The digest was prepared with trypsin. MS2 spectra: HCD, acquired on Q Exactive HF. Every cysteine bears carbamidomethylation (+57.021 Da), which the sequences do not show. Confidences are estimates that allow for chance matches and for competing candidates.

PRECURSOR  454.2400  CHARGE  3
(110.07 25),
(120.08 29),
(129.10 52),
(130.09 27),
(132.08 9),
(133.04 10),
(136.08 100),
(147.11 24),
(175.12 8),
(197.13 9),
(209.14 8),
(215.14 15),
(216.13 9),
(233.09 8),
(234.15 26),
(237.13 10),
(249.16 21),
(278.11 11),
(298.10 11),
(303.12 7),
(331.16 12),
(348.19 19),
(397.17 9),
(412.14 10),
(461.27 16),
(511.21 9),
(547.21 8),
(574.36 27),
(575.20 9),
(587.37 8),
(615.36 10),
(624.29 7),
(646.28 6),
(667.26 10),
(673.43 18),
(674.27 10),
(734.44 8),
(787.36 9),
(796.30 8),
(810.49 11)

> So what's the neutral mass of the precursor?
1359.698 Da, i.e. (m/z − 1.00728) × 3.

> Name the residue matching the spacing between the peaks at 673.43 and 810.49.
The separation is 137.06, consistent with histidine (H) at residue mass 137.06.

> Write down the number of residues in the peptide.
Peptide length = 11 residues.

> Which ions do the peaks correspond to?
147.11 (y1+), 234.15 (y2+), 348.19 (y3+), 461.27 (y4+), 574.36 (y5+), 673.43 (y6+), 810.49 (y7+), 787.36 (b6+), 129.10 (y1-H2O+), 130.09 (y1-NH3+), 216.13 (y2-H2O+), 331.16 (y3-NH3+), 249.16 (a2+), 209.14 (internal HV-CO), 237.13 (internal HV), 278.11 (internal YN), 298.10 (internal CH), 397.17 (internal CHV), 412.14 (internal NCH), 511.21 (internal NCHV), 575.20 (internal YNCH), 110.07 (immonium H), 133.04 (immonium C(cam)), 136.08 (immonium Y)

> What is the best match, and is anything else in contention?
IYNCHVLLNSK
Estimated confidence: 0.99